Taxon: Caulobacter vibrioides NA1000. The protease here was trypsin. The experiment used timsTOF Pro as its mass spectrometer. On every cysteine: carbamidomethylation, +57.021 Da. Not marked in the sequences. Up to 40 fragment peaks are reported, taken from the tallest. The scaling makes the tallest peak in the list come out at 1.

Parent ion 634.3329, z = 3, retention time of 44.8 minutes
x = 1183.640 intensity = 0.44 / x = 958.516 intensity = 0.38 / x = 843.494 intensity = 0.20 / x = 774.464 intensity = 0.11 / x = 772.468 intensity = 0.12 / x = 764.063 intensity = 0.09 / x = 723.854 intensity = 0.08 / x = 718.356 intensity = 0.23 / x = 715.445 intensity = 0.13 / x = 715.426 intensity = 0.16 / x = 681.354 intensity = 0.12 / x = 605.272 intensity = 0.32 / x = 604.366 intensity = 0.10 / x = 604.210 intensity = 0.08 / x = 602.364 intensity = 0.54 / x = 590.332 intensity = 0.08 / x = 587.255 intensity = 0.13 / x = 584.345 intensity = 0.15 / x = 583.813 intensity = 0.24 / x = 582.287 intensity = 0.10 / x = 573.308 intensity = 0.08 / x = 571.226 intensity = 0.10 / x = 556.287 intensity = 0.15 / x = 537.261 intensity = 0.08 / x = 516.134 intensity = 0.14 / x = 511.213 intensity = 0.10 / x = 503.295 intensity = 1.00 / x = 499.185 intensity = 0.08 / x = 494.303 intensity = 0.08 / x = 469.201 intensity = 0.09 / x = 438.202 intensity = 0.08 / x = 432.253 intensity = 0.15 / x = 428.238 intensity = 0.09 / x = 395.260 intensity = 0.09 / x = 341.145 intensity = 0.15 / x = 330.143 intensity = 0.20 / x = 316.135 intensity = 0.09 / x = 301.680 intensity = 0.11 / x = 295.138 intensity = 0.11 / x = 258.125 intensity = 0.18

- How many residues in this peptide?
  The peptide has 18 residues.

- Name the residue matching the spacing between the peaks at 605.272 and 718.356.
  The observed gap, 113.084, agrees with the residue mass of leucine or isoleucine (L/I), 113.084.

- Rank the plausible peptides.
  1. EAFAWLPQDAGLVAGTVR: confident

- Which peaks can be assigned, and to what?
    258.13 int(AW)
  301.68 y6²⁺
  330.14 b3-H2O
  341.15 int(PQD)
  432.25 y4
  469.20 int(PQDAG)
  503.30 y5
  582.29 int(PQDAGL)
  583.81 y12-NH3²⁺
  584.35 y6-H2O
  587.26 b5-H2O
  602.36 y6
  605.27 b5
  715.45 y7
  718.36 b6
  772.47 y8
  843.49 y9
  958.52 y10
  1183.64 y12

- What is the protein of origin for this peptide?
  ABC transporter, ATP-binding protein cydC (cydC, A0A0H3C4M4), residues 379 to 396.

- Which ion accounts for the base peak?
  For m/z 503.295, the assignment is y5: the last 5 residues (AGTVR), charge 1+.

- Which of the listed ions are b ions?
  b5 and b6.